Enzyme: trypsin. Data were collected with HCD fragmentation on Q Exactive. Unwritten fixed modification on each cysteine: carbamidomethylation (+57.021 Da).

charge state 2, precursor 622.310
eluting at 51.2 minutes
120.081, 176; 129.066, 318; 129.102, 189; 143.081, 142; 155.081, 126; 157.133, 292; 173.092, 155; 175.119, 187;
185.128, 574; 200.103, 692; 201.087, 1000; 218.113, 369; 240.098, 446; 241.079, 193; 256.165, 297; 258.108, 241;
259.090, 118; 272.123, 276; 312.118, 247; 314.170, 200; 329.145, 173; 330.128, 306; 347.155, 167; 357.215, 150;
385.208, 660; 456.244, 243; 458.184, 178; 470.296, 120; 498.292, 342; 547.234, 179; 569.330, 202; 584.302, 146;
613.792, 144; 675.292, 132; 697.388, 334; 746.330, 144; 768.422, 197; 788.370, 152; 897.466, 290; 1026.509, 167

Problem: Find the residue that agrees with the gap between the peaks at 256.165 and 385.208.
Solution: Gap: 129.043 | Match: glutamate (E) | Residue mass: 129.043

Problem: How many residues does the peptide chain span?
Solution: Number of residues: 12.

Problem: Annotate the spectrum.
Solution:
218.11: y2 +QA
347.16: y3 +E
547.23: y5 +AE
675.29: y6 +Q
746.33: y7 +A
185.13: b2 +IA
256.17: b3 +A
385.21: b4 +E
498.29: b5 +I
569.33: b6 +A
697.39: b7 +Q
768.42: b8 +A
897.47: b9 +E
1026.51: b10 +E
200.10: y2-H2O
201.09: y2-NH3
329.15: y3-H2O
330.13: y3-NH3
458.18: y4-H2O
157.13: a2
357.22: a4
470.30: a5
613.79: parent-NH3²⁺
143.08: internal AA
240.10: internal EQ-H2O
241.08: internal EE-H2O
258.11: internal EQ
259.09: internal EE
272.12: internal AAE
314.17: internal AEI

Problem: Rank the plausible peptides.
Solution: IAAEIAQAEEQA (99%)

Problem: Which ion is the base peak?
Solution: m/z 201.087 corresponds to y2-NH3, i.e. the last 2 residues (QA), charge 1+ after loss of ammonia.